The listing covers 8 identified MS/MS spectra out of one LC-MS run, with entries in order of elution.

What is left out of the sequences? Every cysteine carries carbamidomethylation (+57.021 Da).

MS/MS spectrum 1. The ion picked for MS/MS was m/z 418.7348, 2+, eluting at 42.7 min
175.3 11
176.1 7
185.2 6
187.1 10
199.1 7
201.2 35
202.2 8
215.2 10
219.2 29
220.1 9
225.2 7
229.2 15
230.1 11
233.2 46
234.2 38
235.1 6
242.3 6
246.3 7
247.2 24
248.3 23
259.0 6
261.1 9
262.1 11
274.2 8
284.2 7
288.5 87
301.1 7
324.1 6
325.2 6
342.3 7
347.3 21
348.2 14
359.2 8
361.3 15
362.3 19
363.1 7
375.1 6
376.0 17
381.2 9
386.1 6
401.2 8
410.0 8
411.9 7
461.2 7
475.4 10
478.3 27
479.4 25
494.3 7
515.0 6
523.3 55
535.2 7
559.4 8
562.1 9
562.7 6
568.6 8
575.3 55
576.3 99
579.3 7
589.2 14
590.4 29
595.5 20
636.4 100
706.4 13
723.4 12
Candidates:
1. SLLFNSR (0.99)
Elemental formula: C37H61N11O11; Taxon: Mus musculus
Peak assignments:
175.3 11 ?
176.1 7 ?
185.2 6 ?
187.1 10 ?
199.1 7 ?
201.2 35 b2
202.2 8 ?
215.2 10 ?
219.2 29 ?
220.1 9 ?
225.2 7 ?
229.2 15 ?
230.1 11 ?
233.2 46 ?
234.2 38 ?
235.1 6 ?
242.3 6 ?
246.3 7 ?
247.2 24 ?
248.3 23 ?
259.0 6 ?
261.1 9 ?
262.1 11 y2
274.2 8 ?
284.2 7 ?
288.5 87 ?
301.1 7 ?
324.1 6 ?
325.2 6 ?
342.3 7 ?
347.3 21 ?
348.2 14 ?
359.2 8 y3-NH3
361.3 15 ?
362.3 19 ?
363.1 7 ?
375.1 6 ?
376.0 17 y3
381.2 9 ?
386.1 6 ?
401.2 8 ?
410.0 8 ?
411.9 7 ?
461.2 7 b4
475.4 10 ?
478.3 27 ?
479.4 25 ?
494.3 7 ?
515.0 6 ?
523.3 55 y4
535.2 7 ?
559.4 8 ?
562.1 9 ?
562.7 6 ?
568.6 8 ?
575.3 55 b5
576.3 99 ?
579.3 7 ?
589.2 14 ?
590.4 29 ?
595.5 20 ?
636.4 100 y5
706.4 13 ?
723.4 12 ?

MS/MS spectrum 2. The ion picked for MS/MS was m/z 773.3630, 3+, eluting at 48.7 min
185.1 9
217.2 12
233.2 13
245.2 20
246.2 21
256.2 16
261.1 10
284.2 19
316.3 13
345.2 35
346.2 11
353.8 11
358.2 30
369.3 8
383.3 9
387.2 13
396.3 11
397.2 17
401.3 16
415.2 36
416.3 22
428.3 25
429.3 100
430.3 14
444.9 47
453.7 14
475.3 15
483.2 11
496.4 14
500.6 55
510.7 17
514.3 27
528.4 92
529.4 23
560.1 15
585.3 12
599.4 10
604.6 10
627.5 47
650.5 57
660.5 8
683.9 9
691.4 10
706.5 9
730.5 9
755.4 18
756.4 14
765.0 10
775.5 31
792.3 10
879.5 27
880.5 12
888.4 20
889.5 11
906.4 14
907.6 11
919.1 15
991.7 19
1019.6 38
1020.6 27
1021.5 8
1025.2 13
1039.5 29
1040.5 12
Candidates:
1. RHPLDSISLPYCSTSEGENR (0.99)
Elemental formula: C96H152N30O35S; Taxon: Mus musculus
Peak assignments:
185.1 9 ?
217.2 12 ?
233.2 13 ?
245.2 20 ?
246.2 21 ?
256.2 16 ?
261.1 10 ?
284.2 19 ?
316.3 13 ?
345.2 35 ?
346.2 11 ?
353.8 11 b6²⁺
358.2 30 ?
369.3 8 ?
383.3 9 ?
387.2 13 ?
396.3 11 ?
397.2 17 ?
401.3 16 ?
415.2 36 ?
416.3 22 ?
428.3 25 ?
429.3 100 ?
430.3 14 ?
444.9 47 ?
453.7 14 ?
475.3 15 y4
483.2 11 ?
496.4 14 ?
500.6 55 ?
510.7 17 ?
514.3 27 ?
528.4 92 ?
529.4 23 ?
560.1 15 ?
585.3 12 ?
599.4 10 ?
604.6 10 ?
627.5 47 ?
650.5 57 y11²⁺
660.5 8 ?
683.9 9 ?
691.4 10 y6
706.5 9 b6
730.5 9 ?
755.4 18 ?
756.4 14 ?
765.0 10 ?
775.5 31 ?
792.3 10 y7
879.5 27 y8
880.5 12 y8 13C
888.4 20 b8-H2O
889.5 11 b8-H2O 13C
906.4 14 b8
907.6 11 ?
919.1 15 ?
991.7 19 ?
1019.6 38 b9
1020.6 27 b9 13C
1021.5 8 ?
1025.2 13 ?
1039.5 29 y9
1040.5 12 y9 13C

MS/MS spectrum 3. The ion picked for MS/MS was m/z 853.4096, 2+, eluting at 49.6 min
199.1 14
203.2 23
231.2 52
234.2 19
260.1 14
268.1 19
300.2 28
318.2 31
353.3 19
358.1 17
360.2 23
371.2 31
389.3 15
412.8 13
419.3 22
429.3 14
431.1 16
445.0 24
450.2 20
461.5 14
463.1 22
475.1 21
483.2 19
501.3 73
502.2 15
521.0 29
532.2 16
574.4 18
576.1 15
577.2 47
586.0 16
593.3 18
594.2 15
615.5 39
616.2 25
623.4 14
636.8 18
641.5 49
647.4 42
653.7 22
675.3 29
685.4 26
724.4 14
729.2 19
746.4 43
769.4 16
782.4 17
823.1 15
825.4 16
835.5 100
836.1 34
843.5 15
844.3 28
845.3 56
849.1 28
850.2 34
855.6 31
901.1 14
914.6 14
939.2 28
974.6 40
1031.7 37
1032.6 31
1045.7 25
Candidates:
1. TESVDEAEVATVDNVK (0.99)
Elemental formula: C70H116N18O31; Taxon: Mus musculus
Peak assignments:
199.1 14 ?
203.2 23 a2
231.2 52 b2
234.2 19 ?
260.1 14 ?
268.1 19 ?
300.2 28 b3-H2O
318.2 31 b3
353.3 19 ?
358.1 17 ?
360.2 23 y3
371.2 31 ?
389.3 15 a4
412.8 13 ?
419.3 22 ?
429.3 14 ?
431.1 16 ?
445.0 24 ?
450.2 20 ?
461.5 14 ?
463.1 22 ?
475.1 21 y4
483.2 19 ?
501.3 73 ?
502.2 15 ?
521.0 29 ?
532.2 16 b5
574.4 18 y5
576.1 15 ?
577.2 47 ?
586.0 16 ?
593.3 18 ?
594.2 15 ?
615.5 39 ?
616.2 25 ?
623.4 14 ?
636.8 18 ?
641.5 49 ?
647.4 42 ?
653.7 22 ?
675.3 29 y6
685.4 26 ?
724.4 14 ?
729.2 19 ?
746.4 43 y7
769.4 16 ?
782.4 17 ?
823.1 15 ?
825.4 16 ?
835.5 100 ?
836.1 34 ?
843.5 15 b8-H2O
844.3 28 ?
845.3 56 ?
849.1 28 ?
850.2 34 ?
855.6 31 ?
901.1 14 ?
914.6 14 ?
939.2 28 ?
974.6 40 y9
1031.7 37 b10
1032.6 31 b10 13C
1045.7 25 y10

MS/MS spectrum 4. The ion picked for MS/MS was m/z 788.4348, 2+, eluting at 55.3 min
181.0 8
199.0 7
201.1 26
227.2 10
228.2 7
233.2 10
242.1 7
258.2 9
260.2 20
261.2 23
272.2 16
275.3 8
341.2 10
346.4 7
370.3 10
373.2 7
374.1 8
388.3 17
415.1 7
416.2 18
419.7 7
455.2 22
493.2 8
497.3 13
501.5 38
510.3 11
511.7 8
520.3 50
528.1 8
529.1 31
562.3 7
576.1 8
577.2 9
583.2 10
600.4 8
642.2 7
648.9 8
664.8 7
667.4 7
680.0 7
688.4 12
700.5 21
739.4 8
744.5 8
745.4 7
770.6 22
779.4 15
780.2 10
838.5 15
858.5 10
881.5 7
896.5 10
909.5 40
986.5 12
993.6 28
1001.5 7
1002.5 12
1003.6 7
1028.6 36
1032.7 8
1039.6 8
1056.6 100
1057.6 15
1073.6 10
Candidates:
1. RSNPQVGVAFPYIK (0.99)
Elemental formula: C73H114N20O19; Taxon: Mus musculus
Peak assignments:
181.0 8 ?
199.0 7 ?
201.1 26 ?
227.2 10 b2-NH3
228.2 7 ?
233.2 10 ?
242.1 7 ?
258.2 9 ?
260.2 20 y2
261.2 23 ?
272.2 16 ?
275.3 8 ?
341.2 10 b3-NH3
346.4 7 ?
370.3 10 b7²⁺
373.2 7 ?
374.1 8 ?
388.3 17 ?
415.1 7 ?
416.2 18 ?
419.7 7 ?
455.2 22 b4
493.2 8 ?
497.3 13 y9²⁺
501.5 38 ?
510.3 11 ?
511.7 8 ?
520.3 50 y4
528.1 8 ?
529.1 31 b10²⁺
562.3 7 ?
576.1 8 ?
577.2 9 ?
583.2 10 b5
600.4 8 ?
642.2 7 ?
648.9 8 ?
664.8 7 ?
667.4 7 y5
680.0 7 ?
688.4 12 ?
700.5 21 ?
739.4 8 b7
744.5 8 ?
745.4 7 ?
770.6 22 ?
779.4 15 precursor-H2O²⁺
780.2 10 ?
838.5 15 b8
858.5 10 ?
881.5 7 a9
896.5 10 ?
909.5 40 b9
986.5 12 ?
993.6 28 y9
1001.5 7 ?
1002.5 12 ?
1003.6 7 ?
1028.6 36 a10
1032.7 8 ?
1039.6 8 b10-NH3
1056.6 100 b10
1057.6 15 b10 13C
1073.6 10 ?

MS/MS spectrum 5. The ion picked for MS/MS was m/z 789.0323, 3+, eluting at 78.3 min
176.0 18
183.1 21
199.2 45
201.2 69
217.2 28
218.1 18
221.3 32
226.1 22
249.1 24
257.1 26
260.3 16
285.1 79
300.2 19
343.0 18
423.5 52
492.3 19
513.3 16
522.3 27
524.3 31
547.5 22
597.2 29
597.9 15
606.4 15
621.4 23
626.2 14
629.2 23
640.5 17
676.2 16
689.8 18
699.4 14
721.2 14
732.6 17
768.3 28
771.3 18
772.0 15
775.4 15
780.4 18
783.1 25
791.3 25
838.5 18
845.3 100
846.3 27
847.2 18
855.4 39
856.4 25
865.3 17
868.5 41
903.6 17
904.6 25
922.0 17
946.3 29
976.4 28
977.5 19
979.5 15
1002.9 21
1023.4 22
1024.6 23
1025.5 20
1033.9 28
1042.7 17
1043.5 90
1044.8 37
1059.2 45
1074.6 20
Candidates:
1. EAVPFSCEFSPAPTPQECLAK (0.90)
Elemental formula: C104H157N25O34S2; Taxon: Mus musculus
Peak assignments:
176.0 18 ?
183.1 21 b2-H2O
199.2 45 b4²⁺
201.2 69 b2
217.2 28 ?
218.1 18 ?
221.3 32 ?
226.1 22 ?
249.1 24 ?
257.1 26 ?
260.3 16 ?
285.1 79 ?
300.2 19 b3
343.0 18 ?
423.5 52 y7²⁺
492.3 19 ?
513.3 16 ?
522.3 27 y9²⁺
524.3 31 ?
547.5 22 ?
597.2 29 ?
597.9 15 ?
606.4 15 y11²⁺
621.4 23 ?
626.2 14 b11²⁺
629.2 23 ?
640.5 17 ?
676.2 16 ?
689.8 18 ?
699.4 14 ?
721.2 14 ?
732.6 17 ?
768.3 28 ?
771.3 18 ?
772.0 15 ?
775.4 15 ?
780.4 18 ?
783.1 25 precursor-H2O³⁺
791.3 25 b7
838.5 18 ?
845.3 100 y7
846.3 27 y7 13C
847.2 18 ?
855.4 39 ?
856.4 25 ?
865.3 17 ?
868.5 41 ?
903.6 17 ?
904.6 25 ?
922.0 17 ?
946.3 29 y8
976.4 28 ?
977.5 19 ?
979.5 15 ?
1002.9 21 ?
1023.4 22 ?
1024.6 23 ?
1025.5 20 ?
1033.9 28 y18²⁺
1042.7 17 ?
1043.5 90 y9
1044.8 37 ?
1059.2 45 ?
1074.6 20 ?

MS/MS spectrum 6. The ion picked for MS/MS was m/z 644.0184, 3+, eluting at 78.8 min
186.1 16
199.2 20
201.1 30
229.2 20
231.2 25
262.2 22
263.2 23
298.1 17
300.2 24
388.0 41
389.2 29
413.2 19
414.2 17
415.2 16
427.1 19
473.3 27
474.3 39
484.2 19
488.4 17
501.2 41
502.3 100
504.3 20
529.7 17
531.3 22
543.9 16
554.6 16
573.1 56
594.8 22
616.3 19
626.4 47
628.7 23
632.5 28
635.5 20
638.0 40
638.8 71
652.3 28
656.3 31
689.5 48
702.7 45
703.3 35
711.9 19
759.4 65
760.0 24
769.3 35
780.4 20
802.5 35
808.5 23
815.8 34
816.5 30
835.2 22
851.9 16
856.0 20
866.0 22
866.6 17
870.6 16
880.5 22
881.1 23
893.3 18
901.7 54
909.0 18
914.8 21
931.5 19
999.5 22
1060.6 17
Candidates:
1. KADIDLLTEEIGKLEDK (0.99)
Elemental formula: C84H144N20O31; Taxon: Mus musculus
Peak assignments:
186.1 16 ?
199.2 20 ?
201.1 30 ?
229.2 20 ?
231.2 25 ?
262.2 22 y2
263.2 23 ?
298.1 17 b3-NH3
300.2 24 ?
388.0 41 y10³⁺
389.2 29 ?
413.2 19 ?
414.2 17 ?
415.2 16 ?
427.1 19 ?
473.3 27 ?
474.3 39 ?
484.2 19 ?
488.4 17 ?
501.2 41 ?
502.3 100 ?
504.3 20 y4
529.7 17 ?
531.3 22 y9²⁺
543.9 16 ?
554.6 16 ?
573.1 56 ?
594.8 22 ?
616.3 19 ?
626.4 47 ?
628.7 23 ?
632.5 28 y5
635.5 20 ?
638.0 40 ?
638.8 71 ?
652.3 28 ?
656.3 31 b6
689.5 48 y6
702.7 45 ?
703.3 35 ?
711.9 19 ?
759.4 65 ?
760.0 24 ?
769.3 35 b7
780.4 20 ?
802.5 35 y7
808.5 23 y14²⁺
815.8 34 ?
816.5 30 ?
835.2 22 b15²⁺
851.9 16 ?
856.0 20 ?
866.0 22 y15²⁺
866.6 17 ?
870.6 16 b8
880.5 22 ?
881.1 23 ?
893.3 18 ?
901.7 54 y16²⁺
909.0 18 ?
914.8 21 ?
931.5 19 y8
999.5 22 b9
1060.6 17 y9

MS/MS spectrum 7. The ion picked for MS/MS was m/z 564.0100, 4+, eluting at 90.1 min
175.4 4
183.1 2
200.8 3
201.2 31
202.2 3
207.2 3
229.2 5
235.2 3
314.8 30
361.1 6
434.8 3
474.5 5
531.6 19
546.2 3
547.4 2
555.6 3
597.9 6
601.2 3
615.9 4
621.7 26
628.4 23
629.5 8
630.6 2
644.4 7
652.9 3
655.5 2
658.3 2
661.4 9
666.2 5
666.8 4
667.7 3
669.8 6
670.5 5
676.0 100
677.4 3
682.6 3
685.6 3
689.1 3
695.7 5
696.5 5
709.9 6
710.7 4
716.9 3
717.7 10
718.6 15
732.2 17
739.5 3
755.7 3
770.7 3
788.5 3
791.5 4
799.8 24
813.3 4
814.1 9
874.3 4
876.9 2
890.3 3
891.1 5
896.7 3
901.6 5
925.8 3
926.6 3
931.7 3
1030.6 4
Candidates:
1. ATGNDIGSPSPSAFCDLTSPMK (0.90)
Elemental formula: C94H149N25O35S2; Taxon: Mus musculus
Peak assignments:
175.4 4 ?
183.1 2 ?
200.8 3 ?
201.2 31 ?
202.2 3 ?
207.2 3 ?
229.2 5 ?
235.2 3 ?
314.8 30 ?
361.1 6 ?
434.8 3 ?
474.5 5 ?
531.6 19 ?
546.2 3 ?
547.4 2 ?
555.6 3 ?
597.9 6 ?
601.2 3 ?
615.9 4 ?
621.7 26 ?
628.4 23 ?
629.5 8 ?
630.6 2 ?
644.4 7 ?
652.9 3 ?
655.5 2 ?
658.3 2 ?
661.4 9 ?
666.2 5 ?
666.8 4 ?
667.7 3 ?
669.8 6 ?
670.5 5 ?
676.0 100 y6
677.4 3 y12²⁺
682.6 3 ?
685.6 3 ?
689.1 3 ?
695.7 5 ?
696.5 5 ?
709.9 6 ?
710.7 4 ?
716.9 3 ?
717.7 10 ?
718.6 15 ?
732.2 17 b15²⁺
739.5 3 ?
755.7 3 ?
770.7 3 ?
788.5 3 ?
791.5 4 y7
799.8 24 ?
813.3 4 b9
814.1 9 ?
874.3 4 ?
876.9 2 ?
890.3 3 ?
891.1 5 ?
896.7 3 ?
901.6 5 ?
925.8 3 ?
926.6 3 ?
931.7 3 ?
1030.6 4 ?

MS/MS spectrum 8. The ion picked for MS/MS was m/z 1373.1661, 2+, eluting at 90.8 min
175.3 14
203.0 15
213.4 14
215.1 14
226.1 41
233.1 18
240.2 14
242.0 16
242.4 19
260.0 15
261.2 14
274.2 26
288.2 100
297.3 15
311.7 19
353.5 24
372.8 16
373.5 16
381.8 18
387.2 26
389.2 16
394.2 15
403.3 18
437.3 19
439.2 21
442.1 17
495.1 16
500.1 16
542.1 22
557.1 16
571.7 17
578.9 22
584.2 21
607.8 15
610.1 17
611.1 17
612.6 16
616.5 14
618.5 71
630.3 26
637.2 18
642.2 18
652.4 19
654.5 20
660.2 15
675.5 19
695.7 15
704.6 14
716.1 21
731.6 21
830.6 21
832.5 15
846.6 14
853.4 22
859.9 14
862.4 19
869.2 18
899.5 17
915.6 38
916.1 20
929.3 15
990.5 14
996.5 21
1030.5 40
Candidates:
1. LQMEAGLCEEQLNQADALLQSDIR (0.90)
Elemental formula: C113H189N33O42S2; Taxon: Mus musculus
Peak assignments:
175.3 14 y1
203.0 15 ?
213.4 14 ?
215.1 14 ?
226.1 41 ?
233.1 18 ?
240.2 14 ?
242.0 16 b2
242.4 19 ?
260.0 15 ?
261.2 14 ?
274.2 26 ?
288.2 100 y2
297.3 15 ?
311.7 19 ?
353.5 24 ?
372.8 16 ?
373.5 16 ?
381.8 18 ?
387.2 26 ?
389.2 16 ?
394.2 15 ?
403.3 18 y3
437.3 19 ?
439.2 21 ?
442.1 17 ?
495.1 16 ?
500.1 16 ?
542.1 22 ?
557.1 16 ?
571.7 17 ?
578.9 22 ?
584.2 21 ?
607.8 15 ?
610.1 17 ?
611.1 17 ?
612.6 16 ?
616.5 14 ?
618.5 71 y5
630.3 26 b6
637.2 18 ?
642.2 18 ?
652.4 19 ?
654.5 20 ?
660.2 15 ?
675.5 19 ?
695.7 15 ?
704.6 14 ?
716.1 21 ?
731.6 21 y6
830.6 21 ?
832.5 15 ?
846.6 14 ?
853.4 22 ?
859.9 14 ?
862.4 19 ?
869.2 18 ?
899.5 17 ?
915.6 38 y8
916.1 20 ?
929.3 15 ?
990.5 14 ?
996.5 21 ?
1030.5 40 y9

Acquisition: The sample was sourced from Mus musculus. Conditions of this sample: material: oncogene-expressing (E1A, HRas G12V) mouse embryonic fibroblasts; genotype: Rnf144b knockdown (shRNA); medium: DMEM with 10% FBS. The protease here was trypsin. Instrument used: Orbitrap Eclipse. Fragmentation used: HCD. Fragments were measured at unit resolution, so match them within 0.5 m/z.